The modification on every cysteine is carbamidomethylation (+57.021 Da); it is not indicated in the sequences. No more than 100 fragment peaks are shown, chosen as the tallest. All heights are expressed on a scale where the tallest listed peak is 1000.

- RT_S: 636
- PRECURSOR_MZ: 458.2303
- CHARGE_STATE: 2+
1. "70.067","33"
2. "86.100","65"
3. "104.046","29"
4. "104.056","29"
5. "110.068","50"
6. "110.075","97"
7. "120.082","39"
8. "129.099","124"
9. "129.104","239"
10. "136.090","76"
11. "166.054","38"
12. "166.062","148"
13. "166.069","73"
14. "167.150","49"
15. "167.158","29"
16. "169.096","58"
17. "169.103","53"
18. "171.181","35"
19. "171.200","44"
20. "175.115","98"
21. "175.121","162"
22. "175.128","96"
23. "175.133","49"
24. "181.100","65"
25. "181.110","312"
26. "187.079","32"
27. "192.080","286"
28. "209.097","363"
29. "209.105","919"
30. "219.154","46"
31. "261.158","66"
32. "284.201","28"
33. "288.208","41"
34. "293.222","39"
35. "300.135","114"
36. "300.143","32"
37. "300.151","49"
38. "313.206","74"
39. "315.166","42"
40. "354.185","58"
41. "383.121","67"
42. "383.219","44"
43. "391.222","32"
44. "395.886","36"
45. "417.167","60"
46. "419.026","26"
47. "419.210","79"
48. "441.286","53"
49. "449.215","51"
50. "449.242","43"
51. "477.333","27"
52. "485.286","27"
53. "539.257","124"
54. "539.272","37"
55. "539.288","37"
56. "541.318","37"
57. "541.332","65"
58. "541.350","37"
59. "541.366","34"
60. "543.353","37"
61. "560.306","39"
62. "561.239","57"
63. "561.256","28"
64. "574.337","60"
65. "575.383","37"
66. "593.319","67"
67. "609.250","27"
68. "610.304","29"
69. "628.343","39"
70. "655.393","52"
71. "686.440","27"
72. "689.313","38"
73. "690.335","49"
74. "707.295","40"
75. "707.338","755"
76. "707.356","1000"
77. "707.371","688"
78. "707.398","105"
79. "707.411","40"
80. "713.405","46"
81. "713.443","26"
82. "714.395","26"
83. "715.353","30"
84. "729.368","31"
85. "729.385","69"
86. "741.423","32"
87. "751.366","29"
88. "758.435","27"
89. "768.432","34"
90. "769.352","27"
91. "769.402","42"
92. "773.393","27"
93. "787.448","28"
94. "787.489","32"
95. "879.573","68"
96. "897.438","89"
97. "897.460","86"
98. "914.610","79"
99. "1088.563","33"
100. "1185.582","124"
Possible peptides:
1. AHPAMFNK, highly likely
Chemical formula: C41H62N12O10S
Monoisotopic mass: 914.4433 Da
Intensity explained: 32%
Organism: Streptomyces globisporus
Neutral mass: 914.446 Da
Stretches of unproven order: A1-H2, M5-F6
Fragment matches:
261.158 y2
539.272 y4
610.304 y5
707.356 y6
354.185 y6^2+
209.105 b2
769.352 b7
129.104 y1-H2O
690.335 y6-NH3
181.110 a2
300.143 internal PAM
561.256 internal PAMFN
70.067 immonium P
104.056 immonium M
110.075 immonium H
120.082 immonium F

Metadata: The sample was taken from Streptomyces globisporus. Streptomyces isolates from the rhizosphere of wild medicinal plants are screened for novel bioactive compounds, with shotgun proteomics used to support discovery and characterization. Isolates were grown in ISP-4 broth for three days and their intracellular proteins were profiled. Sample conditions: material: mycelium; setting: rhizosphere isolate of wild medicinal plants; medium: ISP-4 broth; time: 3 days growth; extract: intracellular proteins, tryptic digest. The proteins were cleaved with trypsin. Run on TripleTOF 5600.